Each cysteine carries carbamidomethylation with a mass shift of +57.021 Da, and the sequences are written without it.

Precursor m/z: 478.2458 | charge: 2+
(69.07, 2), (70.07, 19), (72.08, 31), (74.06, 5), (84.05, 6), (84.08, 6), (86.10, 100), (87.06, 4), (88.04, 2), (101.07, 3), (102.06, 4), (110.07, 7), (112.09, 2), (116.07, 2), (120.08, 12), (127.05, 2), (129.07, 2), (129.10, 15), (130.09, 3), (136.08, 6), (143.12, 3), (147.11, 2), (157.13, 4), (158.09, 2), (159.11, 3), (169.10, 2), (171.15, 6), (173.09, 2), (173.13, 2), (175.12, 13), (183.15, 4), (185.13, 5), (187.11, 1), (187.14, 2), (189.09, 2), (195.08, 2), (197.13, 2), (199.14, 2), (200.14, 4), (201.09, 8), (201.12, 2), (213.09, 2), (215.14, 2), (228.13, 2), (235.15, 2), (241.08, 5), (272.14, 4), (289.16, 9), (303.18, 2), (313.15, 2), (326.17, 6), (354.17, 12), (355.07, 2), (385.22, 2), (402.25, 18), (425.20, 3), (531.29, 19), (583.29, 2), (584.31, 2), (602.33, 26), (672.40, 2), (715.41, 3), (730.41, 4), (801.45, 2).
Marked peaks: 84.05 a1, 86.10 imm(L/I), 87.06 imm(N), 101.07 imm(Q), 102.06 imm(E), 112.09 imm(R-NH3), 157.13 int IA-CO, 158.09 y1-NH3, 173.09 int AE-CO, 175.12 y1, 185.13 int IA, 200.14 int IN-CO, 201.09 int AE, 213.09 a2, 228.13 int IN, 241.08 b2, 272.14 y2-NH3, 289.16 y2, 326.17 a3, 354.17 b3, 385.22 y3-NH3, 402.25 y3, 425.20 b4, 531.29 y4, 584.31 y5-H2O, 602.33 y5, 715.41 y6
Putative IDs:
* [-17.0265]-QEIAEINR | 0.99
Modified residues: cyclisation to pyroglutamate on the N-terminus; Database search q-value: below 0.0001; Precursor neutral mass: 954.477 Da; Residues the ladder does not order: Q1-E2

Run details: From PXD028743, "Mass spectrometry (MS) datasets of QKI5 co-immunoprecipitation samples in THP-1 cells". The biological source of the sample is Homo sapiens. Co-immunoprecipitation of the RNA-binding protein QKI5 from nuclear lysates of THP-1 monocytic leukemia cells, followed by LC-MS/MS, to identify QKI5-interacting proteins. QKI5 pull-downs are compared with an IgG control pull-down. Recorded for this sample: strain: THP-1; material: nuclear lysate; treatment: anti-QKI5 immunoprecipitation. Cleaved with trypsin. Spectra were acquired by HCD fragmentation; the instrument was Q Exactive.